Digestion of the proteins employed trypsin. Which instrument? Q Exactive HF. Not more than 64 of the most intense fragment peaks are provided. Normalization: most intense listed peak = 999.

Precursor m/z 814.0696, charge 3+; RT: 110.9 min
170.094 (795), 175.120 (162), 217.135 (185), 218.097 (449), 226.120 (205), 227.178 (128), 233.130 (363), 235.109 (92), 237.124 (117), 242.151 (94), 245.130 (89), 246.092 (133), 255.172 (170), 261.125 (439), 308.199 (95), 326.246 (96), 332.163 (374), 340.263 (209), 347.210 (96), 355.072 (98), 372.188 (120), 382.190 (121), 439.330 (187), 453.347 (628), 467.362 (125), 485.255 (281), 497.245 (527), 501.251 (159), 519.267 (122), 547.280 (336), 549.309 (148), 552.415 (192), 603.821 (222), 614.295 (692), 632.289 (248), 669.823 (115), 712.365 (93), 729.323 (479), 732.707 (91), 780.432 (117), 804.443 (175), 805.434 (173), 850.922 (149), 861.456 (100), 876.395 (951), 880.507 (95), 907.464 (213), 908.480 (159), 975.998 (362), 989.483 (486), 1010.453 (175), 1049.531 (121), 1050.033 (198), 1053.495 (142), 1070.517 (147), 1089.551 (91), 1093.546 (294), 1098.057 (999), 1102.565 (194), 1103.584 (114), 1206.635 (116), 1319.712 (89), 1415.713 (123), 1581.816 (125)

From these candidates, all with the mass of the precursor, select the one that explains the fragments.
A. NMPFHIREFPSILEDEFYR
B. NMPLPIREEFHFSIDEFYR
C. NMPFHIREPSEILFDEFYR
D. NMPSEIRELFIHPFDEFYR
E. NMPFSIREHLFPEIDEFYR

The peptide is NMPFHIREPSEILFDEFYR (C).

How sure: almost certain
Peak identities: 1098.057 y(17)++, 876.395 y(6)+, 614.295 y(4)+, 989.483 y(7)+, 729.323 y(5)+, 218.097 a(2)+, 975.998 y(15)++, 485.255 y(3)+, 907.464 y(14)++, 1050.033 y(16)++ M+1, 1102.565 y(8)+, 175.120 y(1)+, 850.922 y(13)++, 246.092 b(2)+, 382.190 PFH internal, 1049.531 y(16)++, 669.823 b(11)++, 1089.551 y(17)-NH3++